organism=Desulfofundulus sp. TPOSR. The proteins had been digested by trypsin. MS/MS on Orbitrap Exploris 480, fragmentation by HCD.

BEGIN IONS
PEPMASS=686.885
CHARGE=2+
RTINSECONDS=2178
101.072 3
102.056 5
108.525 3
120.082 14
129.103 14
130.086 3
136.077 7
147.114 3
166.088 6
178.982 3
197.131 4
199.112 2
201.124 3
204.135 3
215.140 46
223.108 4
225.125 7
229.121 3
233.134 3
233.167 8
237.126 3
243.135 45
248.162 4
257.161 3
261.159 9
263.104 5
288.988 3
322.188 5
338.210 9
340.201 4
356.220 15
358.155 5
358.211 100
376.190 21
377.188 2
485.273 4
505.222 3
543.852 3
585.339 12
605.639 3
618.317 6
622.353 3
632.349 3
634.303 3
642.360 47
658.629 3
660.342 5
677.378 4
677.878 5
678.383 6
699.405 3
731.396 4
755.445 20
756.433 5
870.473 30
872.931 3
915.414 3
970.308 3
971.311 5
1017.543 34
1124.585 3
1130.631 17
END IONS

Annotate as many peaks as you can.
* 147.114 = y1 +K
* 204.135 = y2 +G
* 261.159 = y3 +G
* 358.211 = y4 +P
* 585.339 = y7 +GGI
* 642.360 = y8 +G
* 755.445 = y9 +I
* 870.473 = y10 +D
* 1017.543 = y11 +F
* 1130.631 = y12 +I
* 243.135 = b2 +EI
* 356.220 = b3 +I
* 618.317 = b5 +FD
* 731.396 = b6 +I
* 129.103 = y1-H2O
* 130.086 = y1-NH3
* 340.201 = y4-H2O
* 225.125 = b2-H2O
* 338.210 = b3-H2O
* 102.056 = a1
* 215.140 = a2
* 677.878 = p-H2O^2
* 201.124 = internal DI-CO
* 229.121 = internal DI
* 263.104 = internal FD
* 376.190 = internal IFD
* 120.082 = Imm-F
* 678.383 = p-H2O^2 iso1

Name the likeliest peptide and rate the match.
  EIIFDIGGGIPGGK [0.99]

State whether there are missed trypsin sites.
No.

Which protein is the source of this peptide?
NAD(P)-dependent iron-only hydrogenase diaphorase component flavoprotein (SAMN02745219_01251, A0A1M6EML6, Desulfofundulus thermosubterraneus), residues 376 to 389; it is shared, with other genes numbering 1.

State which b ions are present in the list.
b2, b3, b5 and b6.